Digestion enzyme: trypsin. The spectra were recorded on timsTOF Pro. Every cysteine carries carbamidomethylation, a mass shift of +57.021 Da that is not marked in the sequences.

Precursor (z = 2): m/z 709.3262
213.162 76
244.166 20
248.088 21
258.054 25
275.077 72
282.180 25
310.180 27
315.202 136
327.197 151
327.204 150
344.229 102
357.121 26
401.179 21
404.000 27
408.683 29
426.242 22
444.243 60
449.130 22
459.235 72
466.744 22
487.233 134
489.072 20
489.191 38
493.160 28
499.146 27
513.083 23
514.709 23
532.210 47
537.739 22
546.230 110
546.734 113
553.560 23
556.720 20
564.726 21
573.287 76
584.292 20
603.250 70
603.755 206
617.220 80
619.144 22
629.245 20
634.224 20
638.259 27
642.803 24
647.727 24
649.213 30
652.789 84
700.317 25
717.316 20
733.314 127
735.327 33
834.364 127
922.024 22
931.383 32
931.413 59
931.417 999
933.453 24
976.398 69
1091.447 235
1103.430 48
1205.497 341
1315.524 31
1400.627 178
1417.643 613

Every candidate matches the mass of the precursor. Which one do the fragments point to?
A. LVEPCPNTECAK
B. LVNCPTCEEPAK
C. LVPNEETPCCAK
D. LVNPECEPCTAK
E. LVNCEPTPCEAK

Answer: B, LVNCPTCEEPAK. Looking at matched b and y ions, we get 4 for A, 16 for B, 4 for C, 7 for D and 9 for E.

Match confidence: 0.99
Annotated peaks: 213.162 b2, 310.180 b3-NH3, 315.202 y3, 327.204 b3, 408.683 y7-H2O^2, 426.242 y4-H2O, 444.243 y4, 459.235 a4, 487.233 b4, 546.230 y9^2, 546.734 y9^2 M+1, 573.287 y5, 584.292 b5, 603.250 y10^2, 617.220 internal PTCEE, 652.789 y11^2, 700.317 parent-H2O^2, 733.314 y6, 834.364 y7, 931.417 y8, 1091.447 y9, 1103.430 b9, 1205.497 y10, 1417.643 parent